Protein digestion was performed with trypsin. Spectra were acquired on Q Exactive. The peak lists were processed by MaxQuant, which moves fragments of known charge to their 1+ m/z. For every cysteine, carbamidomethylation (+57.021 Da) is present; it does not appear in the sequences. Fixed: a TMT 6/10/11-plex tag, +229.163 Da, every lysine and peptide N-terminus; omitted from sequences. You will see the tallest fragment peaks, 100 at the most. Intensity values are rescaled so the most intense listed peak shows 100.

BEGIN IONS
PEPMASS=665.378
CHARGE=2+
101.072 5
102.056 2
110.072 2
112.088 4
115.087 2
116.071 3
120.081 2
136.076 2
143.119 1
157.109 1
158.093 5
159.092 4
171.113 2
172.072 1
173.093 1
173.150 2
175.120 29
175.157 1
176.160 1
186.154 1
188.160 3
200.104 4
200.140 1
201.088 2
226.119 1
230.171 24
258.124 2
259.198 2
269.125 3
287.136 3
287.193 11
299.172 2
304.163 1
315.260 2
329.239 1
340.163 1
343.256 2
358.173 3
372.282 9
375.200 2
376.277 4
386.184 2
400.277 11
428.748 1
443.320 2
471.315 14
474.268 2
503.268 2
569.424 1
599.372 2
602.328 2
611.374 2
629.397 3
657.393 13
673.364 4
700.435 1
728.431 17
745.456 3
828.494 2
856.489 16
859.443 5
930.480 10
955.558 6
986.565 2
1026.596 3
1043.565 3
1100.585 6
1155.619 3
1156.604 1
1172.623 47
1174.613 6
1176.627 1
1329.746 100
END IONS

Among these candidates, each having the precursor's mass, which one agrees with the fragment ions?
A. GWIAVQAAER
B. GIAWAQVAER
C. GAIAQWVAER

Answer: B (GIAWAQVAER). How many b and y ions match? 10 for A, 17 for B and 12 for C.

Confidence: high, 99%
Fragment assignments: 101.072 -> Q immonium, 102.056 -> E immonium, 112.088 -> R-NH3 immonium, 143.119 -> internal VA-CO, 157.109 -> y1-H2O, 158.093 -> y1-NH3, 159.092 -> W immonium, 171.113 -> internal VA, 173.093 -> internal AE-CO, 175.120 -> y1, 200.104 -> internal AQ, 201.088 -> internal AE, 230.171 -> whole tag, 258.124 -> internal AW, 259.198 -> a1, 287.136 -> y2-NH3, 287.193 -> b1, 299.172 -> internal AQV, 304.163 -> y2, 358.173 -> y3-NH3, 372.282 -> a2, 375.200 -> y3, 386.184 -> internal WAQ, 400.277 -> b2, 443.320 -> a3, 471.315 -> b3, 474.268 -> y4, 602.328 -> y5, 629.397 -> a4, 657.393 -> b4, 673.364 -> y6, 700.435 -> a5, 728.431 -> b5, 828.494 -> a6, 856.489 -> b6, 859.443 -> y7, 930.480 -> y8, 955.558 -> b7, 1026.596 -> b8, 1043.565 -> y9, 1329.746 -> precursor